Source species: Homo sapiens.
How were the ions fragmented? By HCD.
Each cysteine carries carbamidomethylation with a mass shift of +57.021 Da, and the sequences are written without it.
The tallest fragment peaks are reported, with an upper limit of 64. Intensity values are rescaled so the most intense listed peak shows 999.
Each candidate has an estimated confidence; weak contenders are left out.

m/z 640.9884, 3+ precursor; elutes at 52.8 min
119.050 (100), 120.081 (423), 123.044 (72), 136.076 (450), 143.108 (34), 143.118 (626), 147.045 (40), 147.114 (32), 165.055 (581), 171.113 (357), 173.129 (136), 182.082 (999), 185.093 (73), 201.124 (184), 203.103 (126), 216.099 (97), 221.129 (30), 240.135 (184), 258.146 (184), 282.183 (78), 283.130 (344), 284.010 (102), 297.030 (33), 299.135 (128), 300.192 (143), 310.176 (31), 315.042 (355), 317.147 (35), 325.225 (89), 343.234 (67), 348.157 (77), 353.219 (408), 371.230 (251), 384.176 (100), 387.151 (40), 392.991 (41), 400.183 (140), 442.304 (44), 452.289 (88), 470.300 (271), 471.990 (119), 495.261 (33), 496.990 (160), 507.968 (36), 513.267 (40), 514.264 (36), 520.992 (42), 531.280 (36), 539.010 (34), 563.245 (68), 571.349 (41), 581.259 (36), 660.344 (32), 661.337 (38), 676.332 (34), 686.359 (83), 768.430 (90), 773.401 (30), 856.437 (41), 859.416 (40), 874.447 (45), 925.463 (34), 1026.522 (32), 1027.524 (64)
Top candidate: AVSLVTDSTSTFLSQTTY, confident
Chemical formula: C84H133N19O32
Precursor mass error: +3.6 ppm
Cleavages seen: 11 of 17
Protein: Diablo IAP-binding mitochondrial protein (DIABLO, Q9NR28)
Taxon: Homo sapiens
Observed mass: 1919.943 Da
Residues the ladder does not order: A1-V2, D7-S8, S10-T11, F12-Q15
Fragment annotation: 120.081 (imm. F) | 136.076 (imm. Y) | 143.118 (a2) | 171.113 (b2) | 173.129 (internal-SL-CO) | 182.082 (y1) | 185.093 (internal-TT-H2O) | 201.124 (internal-SL) | 203.103 (internal-TT) | 216.099 (internal-SQ) | 240.135 (b3-H2O) | 258.146 (b3) | 282.183 (internal-VSL-H2O) | 283.130 (y2) | 299.135 (internal-SQT-H2O) | 300.192 (internal-VSL) | 317.147 (internal-SQT) | 343.234 (a4) | 353.219 (b4-H2O) | 371.230 (b4) | 384.176 (y3) | 442.304 (a5) | 452.289 (b5-H2O) | 470.300 (b5) | 571.349 (b6) | 581.259 (y5-H2O) | 773.401 (b8) | 856.437 (b9-H2O) | 859.416 (y7) | 874.447 (b9)